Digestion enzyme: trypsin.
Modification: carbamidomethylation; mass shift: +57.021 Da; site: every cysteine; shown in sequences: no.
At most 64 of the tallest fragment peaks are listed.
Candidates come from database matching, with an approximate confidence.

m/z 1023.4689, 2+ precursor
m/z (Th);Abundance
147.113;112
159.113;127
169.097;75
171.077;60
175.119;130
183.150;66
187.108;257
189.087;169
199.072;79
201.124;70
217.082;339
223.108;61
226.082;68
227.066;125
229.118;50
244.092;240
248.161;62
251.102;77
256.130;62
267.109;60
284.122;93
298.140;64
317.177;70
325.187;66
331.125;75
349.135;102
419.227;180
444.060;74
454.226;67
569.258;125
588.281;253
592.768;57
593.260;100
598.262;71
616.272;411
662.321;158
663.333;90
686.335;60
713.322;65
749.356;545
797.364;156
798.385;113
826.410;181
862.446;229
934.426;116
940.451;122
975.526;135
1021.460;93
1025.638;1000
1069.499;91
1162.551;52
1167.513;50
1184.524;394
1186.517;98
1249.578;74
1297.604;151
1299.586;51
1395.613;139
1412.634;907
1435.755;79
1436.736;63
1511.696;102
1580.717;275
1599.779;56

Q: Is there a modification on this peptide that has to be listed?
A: No, nothing to report.

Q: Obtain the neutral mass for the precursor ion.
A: The neutral mass is 2044.923 Da, from (m/z − 1.00728) × 2.

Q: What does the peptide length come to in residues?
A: Length: 18 residues.

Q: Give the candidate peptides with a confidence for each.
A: YSVEHPINEDLDVSVSEN
Confidence: near certain, 99%

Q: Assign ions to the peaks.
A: a2 (223.108), y2-H2O (244.092), b2 (251.102), int(PIN) (325.187), y3-H2O (331.125), y3 (349.135), int(PINE) (454.226), int(PINED) (569.258), a5 (588.281), b10++ (592.768), b5-H2O (598.262), b5 (616.272), b6 (713.322), b7 (826.410), b8 (940.451), b9 (1069.499), b10 (1184.524), b11 (1297.604), b12-NH3 (1395.613), b12 (1412.634), b13 (1511.696), b14-H2O (1580.717)

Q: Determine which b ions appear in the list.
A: b2, b5, b6, b7, b8, b9, b10, b11, b12 and b13.

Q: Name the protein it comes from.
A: DUF4139 domain-containing protein (A0A5K4ENJ7), residues 1131 to 1148; number of other genes with the same peptide: 5.

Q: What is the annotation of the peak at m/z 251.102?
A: The annotation at m/z 251.102 is b2, which stands for the first 2 residues (YS), charge 1+.

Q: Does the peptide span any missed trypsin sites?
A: None were missed.